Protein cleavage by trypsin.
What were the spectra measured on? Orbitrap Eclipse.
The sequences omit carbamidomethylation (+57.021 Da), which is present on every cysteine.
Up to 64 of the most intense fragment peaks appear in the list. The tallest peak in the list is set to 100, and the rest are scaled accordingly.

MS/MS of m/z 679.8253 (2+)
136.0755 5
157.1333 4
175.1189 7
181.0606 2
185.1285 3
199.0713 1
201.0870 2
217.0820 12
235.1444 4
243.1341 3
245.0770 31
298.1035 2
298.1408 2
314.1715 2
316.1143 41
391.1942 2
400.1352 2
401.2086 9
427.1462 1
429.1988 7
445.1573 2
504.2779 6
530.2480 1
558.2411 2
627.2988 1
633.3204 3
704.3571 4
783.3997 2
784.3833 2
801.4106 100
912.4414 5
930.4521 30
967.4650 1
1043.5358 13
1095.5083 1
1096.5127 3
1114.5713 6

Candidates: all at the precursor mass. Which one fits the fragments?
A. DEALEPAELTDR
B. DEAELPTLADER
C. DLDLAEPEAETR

A, i.e. DEALEPAELTDR. Compare the matched b and y ions: 14 for A, 10 for B and 1 for C.

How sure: 0.99
Assigned peaks:
y1	175.1189
y3	391.1942
y4	504.2779
y5	633.3204
y6	704.3571
y7	801.4106
y7²⁺	401.2086
y8	930.4521
y9	1043.5358
y10	1114.5713
b2	245.0770
b3	316.1143
b4	429.1988
b5	558.2411
y7-H2O	783.3997
y7-NH3	784.3833
y8-H2O	912.4414
b3-H2O	298.1035
a2	217.0820
a5	530.2480
internal AL-CO	157.1333
internal AL	185.1285
internal EA	201.0870
internal LE	243.1341
internal EPA	298.1408
internal EAL	314.1715
internal PAELTD	627.2988